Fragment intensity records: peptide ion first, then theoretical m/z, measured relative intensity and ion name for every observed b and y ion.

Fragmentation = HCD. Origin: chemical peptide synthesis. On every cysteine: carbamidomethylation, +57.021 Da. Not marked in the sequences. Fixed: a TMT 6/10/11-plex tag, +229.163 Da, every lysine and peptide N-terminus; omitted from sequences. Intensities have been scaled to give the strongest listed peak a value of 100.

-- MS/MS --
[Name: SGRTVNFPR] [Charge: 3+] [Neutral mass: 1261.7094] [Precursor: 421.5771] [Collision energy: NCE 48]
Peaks
[136.589, 1] <y2²⁺>
[175.119, 100] <y1>
[210.124, 3] <y3²⁺>
[265.666, 20] <b3²⁺>
[272.172, 47] <y2>
[316.190, 10] <b4²⁺>
[317.202, 22] <b1>
[365.724, 7] <b5²⁺>
[374.224, 28] <b2>
[419.240, 15] <y3>
[422.746, 26] <b6²⁺>
[445.254, 1] <y7²⁺>
[473.764, 2] <y8²⁺>
[530.325, 2] <b3>
[533.283, 31] <y4>
[632.352, 13] <y5>
[733.399, 10] <y6>
[844.484, 1] <b6>

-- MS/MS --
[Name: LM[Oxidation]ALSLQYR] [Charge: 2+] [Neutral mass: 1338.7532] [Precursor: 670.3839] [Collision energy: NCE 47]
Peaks
[175.119, 100] <y1>
[338.182, 23] <y2>
[343.254, 54] <b1>
[466.241, 11] <y3>
[490.290, 12] <b2>
[561.327, 18] <b3>
[579.325, 18] <y4>
[666.357, 13] <y5>
[674.411, 5] <b4>
[761.443, 11] <b5>
[779.441, 10] <y6>
[850.478, 26] <y7>

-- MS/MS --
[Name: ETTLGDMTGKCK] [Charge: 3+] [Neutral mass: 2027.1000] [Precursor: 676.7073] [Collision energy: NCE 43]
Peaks
[359.213, 100] <b1>
[376.276, 79] <y1>
[460.260, 59] <b2>
[475.797, 18] <y4²⁺>
[536.306, 55] <y2>
[561.308, 81] <b3>
[591.841, 35] <y6²⁺>
[674.392, 24] <b4>
[677.865, 17] <y8²⁺>
[731.414, 19] <b5>
[734.407, 10] <y9²⁺>
[784.931, 12] <y10²⁺>
[835.455, 14] <y11²⁺>
[846.441, 83] <b6>
[950.586, 12] <y4>
[977.481, 14] <b7>
[1051.633, 10] <y5>
[1354.722, 10] <y8>

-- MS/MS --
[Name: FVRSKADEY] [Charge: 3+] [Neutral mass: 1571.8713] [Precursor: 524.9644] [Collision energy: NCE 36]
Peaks
[182.081, 85] <y1>
[311.124, 15] <y2>
[316.708, 46] <b3²⁺>
[360.224, 15] <b4²⁺>
[377.239, 100] <b1>
[476.307, 100] <b2>
[598.827, 23] <y8²⁺>
[631.885, 23] <b7²⁺>
[719.440, 31] <b4>
[941.478, 38] <y6>

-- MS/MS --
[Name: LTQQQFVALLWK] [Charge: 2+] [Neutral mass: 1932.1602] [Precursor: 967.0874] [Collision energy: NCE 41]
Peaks
[343.254, 86] <b1>
[376.276, 100] <y1>
[444.302, 56] <b2>
[562.355, 99] <y2>
[572.361, 63] <b3>
[675.439, 50] <y3>
[700.419, 65] <b4>
[788.523, 22] <y4>
[828.478, 92] <b5>
[859.560, 35] <y5>
[958.629, 11] <y6>
[975.546, 84] <b6>
[1074.615, 54] <b7>
[1105.697, 9] <y7>
[1145.652, 54] <b8>
[1233.756, 3] <y8>
[1258.736, 21] <b9>
[1361.814, 2] <y9>
[1371.820, 6] <b10>

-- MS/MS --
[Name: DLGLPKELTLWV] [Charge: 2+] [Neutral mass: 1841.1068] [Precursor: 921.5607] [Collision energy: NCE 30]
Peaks
[304.166, 4] <y2>
[345.197, 11] <b1>
[458.281, 7] <b2>
[515.303, 7] <b3>
[541.852, 4] <b6²⁺>
[606.374, 12] <b7²⁺>
[628.387, 22] <b4>
[662.916, 16] <b8²⁺>
[713.440, 46] <b9²⁺>
[769.982, 100] <b10²⁺>
[863.021, 52] <b11²⁺>
[1214.735, 18] <y8>
[1327.819, 1] <y9>
[1384.840, 5] <y10>
[1497.924, 4] <y11>

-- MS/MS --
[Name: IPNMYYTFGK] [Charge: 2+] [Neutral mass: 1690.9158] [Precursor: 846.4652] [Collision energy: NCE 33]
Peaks
[343.254, 100] <b1>
[376.276, 7] <y1>
[433.297, 18] <y2>
[440.307, 1] <b2>
[554.350, 3] <b3>
[580.366, 13] <y3>
[675.342, 5] <y9²⁺>
[681.413, 15] <y4>
[685.390, 4] <b4>
[844.477, 13] <y5>
[848.454, 4] <b5>
[1007.540, 5] <y6>
[1011.517, 2] <b6>
[1112.565, 2] <b7>
[1138.580, 3] <y7>
[1252.623, 1] <y8>
[1259.633, 1] <b8>
[1349.676, 32] <y9>

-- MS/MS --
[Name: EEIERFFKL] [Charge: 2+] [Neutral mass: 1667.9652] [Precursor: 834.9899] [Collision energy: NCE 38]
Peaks
[359.213, 68] <b1>
[470.303, 49] <y5²⁺>
[488.255, 72] <b2>
[489.360, 55] <y2>
[591.366, 58] <y7²⁺>
[601.339, 39] <b3>
[636.428, 40] <y3>
[655.887, 92] <y8²⁺>
[730.382, 52] <b4>
[769.443, 100] <b8²⁺>
[783.497, 55] <y4>
[939.598, 35] <y5>
[1068.640, 21] <y6>
[1180.620, 23] <b7>
[1310.767, 19] <y8>

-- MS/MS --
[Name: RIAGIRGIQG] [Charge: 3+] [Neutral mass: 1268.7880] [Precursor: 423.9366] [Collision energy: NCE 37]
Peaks
[193.639, 100] <b1²⁺>
[204.098, 29] <y2>
[314.211, 33] <b4²⁺>
[370.753, 52] <b5²⁺>
[386.271, 24] <b1>
[448.803, 19] <b6²⁺>
[477.314, 57] <b7²⁺>
[499.355, 19] <b2>
[530.305, 10] <y5>
[533.856, 95] <b8²⁺>
[627.414, 14] <b4>
[643.389, 10] <y6>
[700.410, 33] <y7>
[740.498, 10] <b5>
[771.447, 38] <y8>
[884.531, 29] <y9>